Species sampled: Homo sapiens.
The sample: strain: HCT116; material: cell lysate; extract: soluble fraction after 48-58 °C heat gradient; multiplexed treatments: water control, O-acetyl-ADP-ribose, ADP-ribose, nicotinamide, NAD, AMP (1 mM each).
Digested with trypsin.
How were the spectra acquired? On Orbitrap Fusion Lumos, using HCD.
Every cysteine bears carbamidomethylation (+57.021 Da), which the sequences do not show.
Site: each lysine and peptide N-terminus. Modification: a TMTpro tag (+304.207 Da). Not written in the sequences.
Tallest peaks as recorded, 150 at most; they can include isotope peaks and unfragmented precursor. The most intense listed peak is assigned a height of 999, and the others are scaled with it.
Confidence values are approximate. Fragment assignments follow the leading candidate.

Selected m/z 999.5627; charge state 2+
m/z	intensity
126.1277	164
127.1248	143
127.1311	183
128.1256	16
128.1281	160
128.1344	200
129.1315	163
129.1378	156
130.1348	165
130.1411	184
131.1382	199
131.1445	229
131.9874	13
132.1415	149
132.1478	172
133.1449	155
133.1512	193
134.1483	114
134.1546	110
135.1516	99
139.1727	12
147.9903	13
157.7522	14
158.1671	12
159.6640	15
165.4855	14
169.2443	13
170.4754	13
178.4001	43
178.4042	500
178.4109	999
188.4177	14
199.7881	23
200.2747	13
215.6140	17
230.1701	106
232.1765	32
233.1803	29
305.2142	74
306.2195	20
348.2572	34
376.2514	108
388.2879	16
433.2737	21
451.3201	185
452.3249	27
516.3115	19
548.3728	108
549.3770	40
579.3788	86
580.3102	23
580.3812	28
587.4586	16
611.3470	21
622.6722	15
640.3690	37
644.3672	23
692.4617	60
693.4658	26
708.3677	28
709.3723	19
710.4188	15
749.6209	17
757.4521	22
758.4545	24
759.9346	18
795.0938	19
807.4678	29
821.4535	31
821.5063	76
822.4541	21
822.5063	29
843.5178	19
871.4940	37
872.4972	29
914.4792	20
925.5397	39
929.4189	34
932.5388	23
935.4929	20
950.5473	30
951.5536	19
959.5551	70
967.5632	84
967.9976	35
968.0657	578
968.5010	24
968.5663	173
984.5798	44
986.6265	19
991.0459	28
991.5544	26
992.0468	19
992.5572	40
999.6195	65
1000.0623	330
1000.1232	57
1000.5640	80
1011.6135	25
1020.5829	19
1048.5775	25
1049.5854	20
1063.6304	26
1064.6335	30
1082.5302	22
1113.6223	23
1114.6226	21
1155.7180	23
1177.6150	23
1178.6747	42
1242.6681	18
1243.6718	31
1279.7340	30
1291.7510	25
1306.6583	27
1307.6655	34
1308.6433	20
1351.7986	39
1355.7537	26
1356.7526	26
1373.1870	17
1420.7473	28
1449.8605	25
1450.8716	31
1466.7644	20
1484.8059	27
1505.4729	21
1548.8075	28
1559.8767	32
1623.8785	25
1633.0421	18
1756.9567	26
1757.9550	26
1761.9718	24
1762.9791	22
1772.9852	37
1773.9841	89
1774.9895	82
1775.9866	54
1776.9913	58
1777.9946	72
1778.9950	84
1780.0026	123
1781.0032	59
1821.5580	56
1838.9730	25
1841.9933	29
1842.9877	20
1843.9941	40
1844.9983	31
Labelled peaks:
- 451.3201: y1
- 579.3788: y2
- 692.4617: y3
- 821.5063: y4
- 950.5473: y5
- 1063.6304: y6
- 376.2514: b1
- 433.2737: b2
- 580.3102: b3
- 708.3677: b4
- 821.4535: b5
- 935.4929: b6
- 1048.5775: b7
- 1177.6150: b8
- 1306.6583: b9
- 932.5388: y5-H2O
- 516.3115: b3-CH4SO
- 644.3672: b4-CH4SO
- 757.4521: b5-CH4SO
- 871.4940: b6-CH4SO
- 984.5798: b7-CH4SO
- 1113.6223: b8-CH4SO
- 1242.6681: b9-CH4SO
- 1355.7537: b10-CH4SO
- 348.2572: a1
- 1020.5829: a7
- 967.5632: precursor-CH4SO++
- 991.0459: precursor-NH3++
- 305.2142: tag ion
- 126.1277: reporter ion
- 127.1248: reporter ion
- 127.1311: reporter ion
- 128.1256: reporter ion
- 128.1281: reporter ion
- 128.1344: reporter ion
- 129.1315: reporter ion
- 129.1378: reporter ion
- 130.1348: reporter ion
- 130.1411: reporter ion
- 131.1382: reporter ion
- 131.1445: reporter ion
- 132.1415: reporter ion
- 132.1478: reporter ion
- 133.1449: reporter ion
- 133.1512: reporter ion
- 134.1483: reporter ion
- 134.1546: reporter ion
- 135.1516: reporter ion
- 306.2195: tag ion isotope
- 452.3249: y1 isotope
- 580.3812: y2 isotope
- 693.4658: y3 isotope
- 709.3723: b4 isotope
- 822.4541: b5 isotope
- 822.5063: y4 isotope
- 872.4972: b6-CH4SO isotope
- 951.5536: y5 isotope
- 991.5544: precursor-NH3++ isotope
- 1049.5854: b7 isotope
- 1064.6335: y6 isotope
- 1114.6226: b8-CH4SO isotope
- 1307.6655: b9 isotope
- 1356.7526: b10-CH4SO isotope
Likeliest peptide: AGM[+15.9949]QLNLEELQK (99%)
Mods: oxidation on M3
Elemental formula: C74[13C]14H150N18[15N]4O27S
Precursor mass error: -0.2 ppm
Intensity explained: 46%
Cleavages seen: 11 of 11
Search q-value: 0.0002
Measured neutral mass: 1997.111 Da
Residues whose order the peaks leave open: none